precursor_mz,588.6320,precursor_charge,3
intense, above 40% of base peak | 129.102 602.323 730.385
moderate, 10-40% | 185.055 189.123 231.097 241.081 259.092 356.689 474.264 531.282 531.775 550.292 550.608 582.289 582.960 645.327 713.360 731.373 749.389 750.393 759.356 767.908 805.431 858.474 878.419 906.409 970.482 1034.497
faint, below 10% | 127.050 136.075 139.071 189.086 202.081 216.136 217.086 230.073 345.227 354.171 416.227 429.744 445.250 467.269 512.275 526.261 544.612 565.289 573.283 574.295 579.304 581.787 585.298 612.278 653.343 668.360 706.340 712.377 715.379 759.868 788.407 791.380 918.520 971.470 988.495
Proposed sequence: DNPREFFKQQERVA [firm, 99%]
Modified residues: none
Precursor mass error: -0.5 ppm
Share of listed intensity explained: 45%
Protein: Drebrin (DBN1, Q16643)
Residues: 288-301
Protein's organism: Homo sapiens
Observed mass: 1762.874 Da
Identified fragments:
mz,ion
730.39,y6
602.32,y5
759.36,b6
906.41,b7
713.36,y6-NH3
767.91,y12(2+)
582.96,precursor-NH3(3+)
474.26,y4
805.43,internal PREFFK
878.42,a7
550.29,y13(3+)
1034.50,b8
356.69,y6-H2O(2+)
858.47,y7
189.12,y2
512.28,y12(3+)
612.28,b5
712.38,y6-H2O
345.23,y3
429.74,y7(2+)
230.07,b2
581.79,b9(2+)
573.28,b9-NH3(2+)
202.08,a2
585.30,y5-NH3

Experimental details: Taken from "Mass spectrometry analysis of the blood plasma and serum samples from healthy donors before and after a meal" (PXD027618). This one is from Homo sapiens. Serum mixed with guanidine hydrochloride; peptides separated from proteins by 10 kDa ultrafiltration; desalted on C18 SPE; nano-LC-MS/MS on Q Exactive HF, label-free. Recorded for this sample: material: blood serum; clinical group: healthy; extract: endogenous peptides (below 10 kDa ultrafiltrate, C18 desalted). The peptides went into the measurement without being digested by a protease. The peptides were measured on Q Exactive HF.